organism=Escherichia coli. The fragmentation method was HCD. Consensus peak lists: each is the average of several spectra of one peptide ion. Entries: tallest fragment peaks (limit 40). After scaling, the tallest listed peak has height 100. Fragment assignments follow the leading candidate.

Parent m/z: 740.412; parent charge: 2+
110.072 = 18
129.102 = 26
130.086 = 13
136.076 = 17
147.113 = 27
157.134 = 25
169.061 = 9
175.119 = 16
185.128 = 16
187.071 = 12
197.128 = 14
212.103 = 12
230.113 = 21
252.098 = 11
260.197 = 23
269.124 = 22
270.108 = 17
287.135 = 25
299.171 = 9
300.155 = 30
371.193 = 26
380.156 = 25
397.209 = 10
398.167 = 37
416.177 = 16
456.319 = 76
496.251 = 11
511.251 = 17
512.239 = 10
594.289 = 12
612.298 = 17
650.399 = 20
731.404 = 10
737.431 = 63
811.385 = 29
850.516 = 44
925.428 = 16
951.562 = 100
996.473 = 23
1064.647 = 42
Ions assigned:
mz,ion
147.113,y1
260.197,y2
456.319,y4
650.399,y6
737.431,y7
850.516,y8
951.562,y9
1064.647,y10
187.071,b2
416.177,b4
129.102,y1-H2O
130.086,y1-NH3
169.061,b2-H2O
270.108,b3-H2O
398.167,b4-H2O
511.251,b5-H2O
512.239,b5-NH3
612.298,b6-H2O
731.404,p-H2O²⁺
197.128,PV internal
212.103,TQ-H2O internal
230.113,TQ internal
269.124,GTQ-H2O internal
287.135,GTQ internal
110.072,Imm-H
What it could be:
#1 EGTQLTISGHPVLK, probability 0.99
PTMs: none
Elemental formula: C65H110N18O21
Monoisotopic mass: 1478.8093 Da
Explained intensity: 71%
Bonds covered: 9 of 13
Source protein: Murein tetrapeptide carboxypeptidase (ldcA, P76008)
Residues: 290-303
Organism: Escherichia coli
Order not fixed by the main ion series: E1-G2, T3-Q4, G9-H10, P11-V12